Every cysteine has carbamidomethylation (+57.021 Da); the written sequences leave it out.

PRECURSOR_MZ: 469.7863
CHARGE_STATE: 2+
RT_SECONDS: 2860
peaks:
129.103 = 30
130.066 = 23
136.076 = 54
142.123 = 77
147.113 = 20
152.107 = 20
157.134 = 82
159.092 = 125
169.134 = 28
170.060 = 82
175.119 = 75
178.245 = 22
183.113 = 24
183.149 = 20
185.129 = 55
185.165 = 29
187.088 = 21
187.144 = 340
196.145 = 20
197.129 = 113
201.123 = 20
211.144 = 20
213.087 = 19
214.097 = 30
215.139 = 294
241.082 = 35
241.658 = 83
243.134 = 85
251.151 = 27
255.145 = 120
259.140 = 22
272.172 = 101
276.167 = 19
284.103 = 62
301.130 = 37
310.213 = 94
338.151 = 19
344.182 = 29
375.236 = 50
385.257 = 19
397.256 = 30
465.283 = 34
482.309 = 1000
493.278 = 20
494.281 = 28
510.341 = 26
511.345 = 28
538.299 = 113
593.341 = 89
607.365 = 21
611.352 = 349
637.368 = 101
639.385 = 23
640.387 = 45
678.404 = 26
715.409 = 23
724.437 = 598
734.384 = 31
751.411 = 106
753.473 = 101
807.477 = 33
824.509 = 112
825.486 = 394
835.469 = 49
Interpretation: ITIEPLPR
Conf.: very high
Molecular formula: C43H75N11O12
Calculated monoisotopic mass: 937.5597 Da
Precursor error: -1.7 ppm
Cleavages seen: 7 of 7
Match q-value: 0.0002
Fragment matches: 175.12: y1, 272.17: y2, 385.26: y3, 482.31: y4, 241.66: y4++, 611.35: y5, 724.44: y6, 825.49: y7, 215.14: b2, 255.15: y2-NH3, 465.28: y4-NH3, 593.34: y5-H2O, 807.48: y7-H2O, 197.13: b2-H2O, 310.21: b3-H2O, 187.14: a2, 183.15: internal-PL-CO, 211.14: internal-PL, 243.13: internal-IE, 344.18: internal-TIE
Further peaks fit a co-eluting peptide: WNVYVTR, charge 2, m/z 469.25; its peaks: 276.17: y2, 301.13: b2, 375.24: y3, 538.30: y4, 637.37: y5, 751.41: y6

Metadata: Sampled organism(s): Moorella thermoacetica ATCC 39073. Proteomics of the Moorella thermoacetica-CdS photosynthetic biohybrid system, aiming to clarify electron transport, CO2 fixation and energy production. Conditions of this sample: strain: ATCC 39073. Protease used: trypsin. Data were collected with HCD fragmentation on Orbitrap Fusion Lumos.